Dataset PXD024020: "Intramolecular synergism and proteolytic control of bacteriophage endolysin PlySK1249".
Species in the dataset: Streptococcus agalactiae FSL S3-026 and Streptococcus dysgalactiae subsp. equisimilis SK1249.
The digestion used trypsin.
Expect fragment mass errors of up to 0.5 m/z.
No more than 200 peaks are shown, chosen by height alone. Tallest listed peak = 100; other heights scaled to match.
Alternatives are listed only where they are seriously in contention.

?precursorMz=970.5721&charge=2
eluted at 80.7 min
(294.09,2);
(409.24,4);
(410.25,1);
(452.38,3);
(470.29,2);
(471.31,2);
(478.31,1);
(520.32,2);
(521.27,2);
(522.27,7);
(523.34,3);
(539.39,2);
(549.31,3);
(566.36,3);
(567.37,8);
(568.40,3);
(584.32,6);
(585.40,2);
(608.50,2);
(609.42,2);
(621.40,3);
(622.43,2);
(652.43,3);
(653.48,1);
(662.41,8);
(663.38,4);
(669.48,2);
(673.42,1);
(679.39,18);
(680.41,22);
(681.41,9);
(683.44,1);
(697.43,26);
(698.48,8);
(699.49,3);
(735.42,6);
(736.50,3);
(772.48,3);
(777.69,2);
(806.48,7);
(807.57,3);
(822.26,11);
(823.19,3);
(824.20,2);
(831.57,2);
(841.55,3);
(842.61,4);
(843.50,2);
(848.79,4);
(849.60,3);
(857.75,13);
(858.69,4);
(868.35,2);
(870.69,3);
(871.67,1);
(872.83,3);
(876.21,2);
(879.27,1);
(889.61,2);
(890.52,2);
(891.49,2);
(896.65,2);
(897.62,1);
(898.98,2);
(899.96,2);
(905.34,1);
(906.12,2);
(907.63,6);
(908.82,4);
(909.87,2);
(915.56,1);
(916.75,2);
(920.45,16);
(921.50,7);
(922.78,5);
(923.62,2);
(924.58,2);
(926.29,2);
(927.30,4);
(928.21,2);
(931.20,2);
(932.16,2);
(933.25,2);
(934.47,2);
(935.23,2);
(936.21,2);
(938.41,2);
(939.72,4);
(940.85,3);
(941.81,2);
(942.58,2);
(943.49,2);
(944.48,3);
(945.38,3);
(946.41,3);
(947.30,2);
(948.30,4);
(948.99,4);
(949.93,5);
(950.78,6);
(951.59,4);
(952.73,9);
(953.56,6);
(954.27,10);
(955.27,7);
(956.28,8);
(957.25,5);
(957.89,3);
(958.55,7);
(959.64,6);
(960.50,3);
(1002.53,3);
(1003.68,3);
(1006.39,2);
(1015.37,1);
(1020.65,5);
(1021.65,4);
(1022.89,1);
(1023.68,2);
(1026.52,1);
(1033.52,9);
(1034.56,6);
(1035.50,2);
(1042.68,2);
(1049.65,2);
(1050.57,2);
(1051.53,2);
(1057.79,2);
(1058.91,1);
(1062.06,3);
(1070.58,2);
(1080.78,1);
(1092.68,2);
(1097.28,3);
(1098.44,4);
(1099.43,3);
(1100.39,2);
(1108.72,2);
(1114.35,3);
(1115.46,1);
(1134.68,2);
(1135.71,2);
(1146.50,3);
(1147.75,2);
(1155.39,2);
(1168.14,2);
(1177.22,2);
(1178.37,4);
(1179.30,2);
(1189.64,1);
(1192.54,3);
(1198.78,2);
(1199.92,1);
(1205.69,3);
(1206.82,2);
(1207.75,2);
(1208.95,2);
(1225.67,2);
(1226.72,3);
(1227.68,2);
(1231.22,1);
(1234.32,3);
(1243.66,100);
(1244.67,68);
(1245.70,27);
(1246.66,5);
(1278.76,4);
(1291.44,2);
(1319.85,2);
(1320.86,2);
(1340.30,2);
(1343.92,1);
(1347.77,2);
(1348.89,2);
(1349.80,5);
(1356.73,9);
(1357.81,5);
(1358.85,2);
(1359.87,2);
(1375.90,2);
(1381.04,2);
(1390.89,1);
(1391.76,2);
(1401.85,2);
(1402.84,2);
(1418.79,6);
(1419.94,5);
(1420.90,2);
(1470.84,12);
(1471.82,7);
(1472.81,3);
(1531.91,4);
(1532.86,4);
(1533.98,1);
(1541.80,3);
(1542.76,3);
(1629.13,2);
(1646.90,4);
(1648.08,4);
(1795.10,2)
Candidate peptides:
#1 IIATANLPILNANVLDFK, almost certain
Modifications: none; Molecular formula: C90H150N22O25; Calculated mass: 1939.1142 Da; Share of listed intensity explained: 54%; Neutral mass: 1939.130 Da
Fragment ions:
* 294.09 = y2
* 409.24 = y3
* 410.25 = y3 13C
* 470.29 = b5
* 522.27 = y4
* 523.34 = y4 13C
* 566.36 = b6-H2O
* 567.37 = b6-NH3
* 568.40 = b6-NH3 13C
* 584.32 = b6
* 585.40 = b6 13C
* 621.40 = y5
* 679.39 = b7-H2O
* 680.41 = b7-NH3
* 681.41 = b7-NH3 13C
* 697.43 = b7
* 698.48 = b7 13C
* 735.42 = y6
* 736.50 = y6 13C
* 806.48 = y7
* 807.57 = y7 13C
* 822.26 = y15++
* 857.75 = y16++
* 889.61 = b9-H2O
* 907.63 = b9
* 908.82 = b9 13C
* 920.45 = y8
* 921.50 = y8 13C
* 1002.53 = b10-H2O
* 1003.68 = b10-NH3
* 1020.65 = b10
* 1021.65 = b10 13C
* 1033.52 = y9
* 1034.56 = y9 13C
* 1134.68 = b11
* 1135.71 = b11 13C
* 1205.69 = b12
* 1206.82 = b12 13C
* 1243.66 = y11
* 1244.67 = y11 13C
* 1319.85 = b13
* 1320.86 = b13 13C
* 1356.73 = y12
* 1357.81 = y12 13C
* 1418.79 = b14
* 1419.94 = b14 13C
* 1470.84 = y13
* 1471.82 = y13 13C
* 1531.91 = b15
* 1532.86 = b15 13C
* 1541.80 = y14
* 1542.76 = y14 13C
* 1646.90 = b16
* 1648.08 = b16 13C